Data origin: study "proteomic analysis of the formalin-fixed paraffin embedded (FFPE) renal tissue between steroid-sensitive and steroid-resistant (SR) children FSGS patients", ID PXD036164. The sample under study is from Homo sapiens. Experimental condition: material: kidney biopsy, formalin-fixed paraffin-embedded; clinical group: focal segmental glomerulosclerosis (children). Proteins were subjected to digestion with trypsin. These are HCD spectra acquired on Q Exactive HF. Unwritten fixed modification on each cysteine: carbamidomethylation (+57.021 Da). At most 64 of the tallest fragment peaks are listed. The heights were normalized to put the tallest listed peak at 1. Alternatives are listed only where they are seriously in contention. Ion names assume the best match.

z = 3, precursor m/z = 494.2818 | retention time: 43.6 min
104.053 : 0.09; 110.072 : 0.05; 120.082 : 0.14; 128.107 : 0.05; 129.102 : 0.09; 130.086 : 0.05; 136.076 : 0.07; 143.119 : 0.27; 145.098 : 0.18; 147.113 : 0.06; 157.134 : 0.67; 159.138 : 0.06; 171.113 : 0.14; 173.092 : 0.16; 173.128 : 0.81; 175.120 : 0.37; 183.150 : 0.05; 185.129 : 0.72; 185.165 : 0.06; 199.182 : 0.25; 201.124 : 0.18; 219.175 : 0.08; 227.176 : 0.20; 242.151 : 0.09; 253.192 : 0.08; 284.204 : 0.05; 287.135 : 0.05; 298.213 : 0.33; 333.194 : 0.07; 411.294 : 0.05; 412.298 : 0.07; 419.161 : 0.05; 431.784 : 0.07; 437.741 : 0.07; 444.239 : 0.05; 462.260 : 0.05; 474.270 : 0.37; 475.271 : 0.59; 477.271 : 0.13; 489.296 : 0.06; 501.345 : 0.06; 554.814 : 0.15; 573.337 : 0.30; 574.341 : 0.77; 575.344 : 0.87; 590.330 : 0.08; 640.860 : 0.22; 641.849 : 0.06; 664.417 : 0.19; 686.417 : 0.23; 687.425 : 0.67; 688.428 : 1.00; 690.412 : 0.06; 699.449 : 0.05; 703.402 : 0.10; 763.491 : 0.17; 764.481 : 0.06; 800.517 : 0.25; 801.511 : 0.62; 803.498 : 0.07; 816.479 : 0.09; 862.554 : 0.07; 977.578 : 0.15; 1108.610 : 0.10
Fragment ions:
y1: 175.120
y4: 501.345
y5: 664.417
y6: 763.491
y7: 862.554
y7 2+: 431.784
y8: 977.578
y8 2+: 489.296
y9: 1108.610
y9 2+: 554.814
y10 2+: 590.330
y11 2+: 640.860
b2: 201.124
a2: 173.128
TAMD internal: 419.161
imm. M: 104.053
imm. Y: 136.076
Best candidate: TVTAMDVVYALK(me)R
Assignment confidence: 85%
Modified residues: methylation on K12
Molecular formula: C66H113N17O19S
Precursor error: +7.8 ppm
Explained intensity: 22%
Bonds covered: 9 of 12
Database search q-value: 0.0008
Taxon: Homo sapiens
Observed mass: 1479.824 Da